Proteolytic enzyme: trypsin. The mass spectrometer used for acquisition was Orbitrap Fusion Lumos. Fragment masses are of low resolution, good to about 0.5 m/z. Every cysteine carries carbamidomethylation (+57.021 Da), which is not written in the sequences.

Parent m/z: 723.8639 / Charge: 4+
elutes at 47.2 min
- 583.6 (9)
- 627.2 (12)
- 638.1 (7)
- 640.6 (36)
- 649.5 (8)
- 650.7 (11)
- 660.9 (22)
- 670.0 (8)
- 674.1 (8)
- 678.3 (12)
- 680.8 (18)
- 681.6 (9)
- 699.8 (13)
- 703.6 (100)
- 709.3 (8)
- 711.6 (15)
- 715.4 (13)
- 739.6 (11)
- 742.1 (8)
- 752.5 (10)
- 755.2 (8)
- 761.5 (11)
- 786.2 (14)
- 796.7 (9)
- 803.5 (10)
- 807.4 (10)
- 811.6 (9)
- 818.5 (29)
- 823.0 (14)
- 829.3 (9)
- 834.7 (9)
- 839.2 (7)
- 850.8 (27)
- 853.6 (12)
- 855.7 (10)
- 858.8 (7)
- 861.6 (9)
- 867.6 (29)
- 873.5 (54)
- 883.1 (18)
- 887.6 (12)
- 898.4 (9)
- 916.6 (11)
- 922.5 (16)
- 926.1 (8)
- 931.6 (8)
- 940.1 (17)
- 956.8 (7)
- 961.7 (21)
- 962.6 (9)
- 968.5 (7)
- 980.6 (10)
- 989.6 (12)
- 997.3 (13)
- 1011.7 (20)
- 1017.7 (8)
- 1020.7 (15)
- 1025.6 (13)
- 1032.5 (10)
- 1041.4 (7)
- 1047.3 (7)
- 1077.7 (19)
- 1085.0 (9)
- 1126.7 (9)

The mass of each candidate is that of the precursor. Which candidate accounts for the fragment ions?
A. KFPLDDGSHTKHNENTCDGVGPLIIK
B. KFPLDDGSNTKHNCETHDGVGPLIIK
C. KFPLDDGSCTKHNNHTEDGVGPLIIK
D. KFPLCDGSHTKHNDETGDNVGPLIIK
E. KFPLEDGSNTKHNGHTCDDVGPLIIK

Answer: D
Matches among the b and y ions: 14 for A, 13 for B, 14 for C, 19 for D and 12 for E.

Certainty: 99%
Ions assigned:
y5	583.6
y6	640.6
y7	739.6
y8	853.6
y9	968.5
y10	1025.6
y11	1126.7
y15^2	811.6
y24^3	873.5
b6	761.5
b7	818.5
b18^2	1020.7
b19^2	1077.7